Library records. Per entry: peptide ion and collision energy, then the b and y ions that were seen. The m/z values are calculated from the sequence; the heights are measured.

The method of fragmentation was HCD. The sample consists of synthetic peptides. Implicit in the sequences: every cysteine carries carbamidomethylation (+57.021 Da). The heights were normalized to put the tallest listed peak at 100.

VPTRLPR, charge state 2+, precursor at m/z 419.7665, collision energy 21
mz:175.119 int:34 y1
mz:197.128 int:9 b2
mz:272.172 int:12 y2
mz:321.706 int:11 y5++
mz:370.232 int:100 y6++
mz:385.256 int:22 y3
mz:454.277 int:20 b4
mz:567.361 int:18 b5
mz:642.405 int:8 y5
mz:664.414 int:28 b6
mz:739.457 int:8 y6

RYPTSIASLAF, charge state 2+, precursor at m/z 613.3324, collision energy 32
mz:166.086 int:55 y1
mz:237.123 int:43 y2
mz:320.172 int:5 b2
mz:359.698 int:17 b6++
mz:395.216 int:28 b7++
mz:438.732 int:20 b8++
mz:495.274 int:1 b9++
mz:518.272 int:5 b4
mz:530.793 int:1 b10++
mz:605.304 int:43 b5
mz:718.388 int:39 b6
mz:789.425 int:35 b7
mz:876.457 int:100 b8
mz:989.541 int:51 b9
mz:1060.579 int:25 b10

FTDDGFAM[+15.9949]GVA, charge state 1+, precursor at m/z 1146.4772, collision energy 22
mz:393.180 int:5 y4
mz:464.217 int:18 y5
mz:536.199 int:1 b5
mz:611.286 int:4 y6
mz:668.307 int:8 y7
mz:683.267 int:8 b6
mz:754.304 int:19 b7
mz:783.334 int:4 y8
mz:898.361 int:6 y9
mz:901.340 int:31 b8
mz:958.361 int:15 b9
mz:1057.430 int:100 b10

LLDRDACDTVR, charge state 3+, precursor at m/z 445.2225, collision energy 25
mz:175.119 int:2 y1
mz:227.175 int:6 b2
mz:325.650 int:2 y5++
mz:375.235 int:7 y3
mz:490.262 int:9 y4
mz:496.733 int:7 y8++
mz:554.246 int:100 y9++
mz:610.788 int:77 y10++
mz:650.293 int:4 y5
mz:684.367 int:3 b6

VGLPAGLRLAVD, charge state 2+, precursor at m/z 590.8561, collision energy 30
mz:134.045 int:4 y1
mz:157.097 int:5 b2
mz:233.113 int:4 y2
mz:270.181 int:7 b3
mz:438.271 int:1 b5
mz:439.285 int:2 b9++
mz:456.269 int:100 y9++
mz:474.803 int:1 b10++
mz:495.293 int:2 b6
mz:512.811 int:6 y10++
mz:573.336 int:3 y5
mz:686.420 int:2 y6
mz:743.441 int:17 y7
mz:814.478 int:17 y8
mz:911.531 int:56 y9
mz:948.599 int:5 b10
mz:1081.636 int:4 y11

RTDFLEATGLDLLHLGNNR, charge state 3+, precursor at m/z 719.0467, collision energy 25
mz:355.688 int:53 y6++
mz:373.183 int:8 b3
mz:412.230 int:18 y7++
mz:460.226 int:62 y4
mz:468.772 int:31 y8++
mz:526.286 int:5 y9++
mz:552.788 int:5 b10++
mz:573.310 int:49 y5
mz:610.301 int:22 b11++
mz:611.339 int:17 y11++
mz:661.862 int:5 y12++
mz:666.843 int:25 b12++
mz:697.381 int:5 y13++
mz:710.369 int:100 y6
mz:723.385 int:5 b13++
mz:762.378 int:22 b6
mz:791.915 int:66 b14++
mz:823.453 int:31 y7
mz:833.415 int:8 b7
mz:848.457 int:45 b15++
mz:876.968 int:14 b16++
mz:891.979 int:18 y16++
mz:934.463 int:9 b8
mz:936.537 int:5 y8
mz:991.484 int:25 b9
mz:1051.564 int:12 y9
mz:1104.568 int:5 b10
mz:1219.595 int:40 b11
mz:1332.679 int:14 b12
mz:1445.763 int:26 b13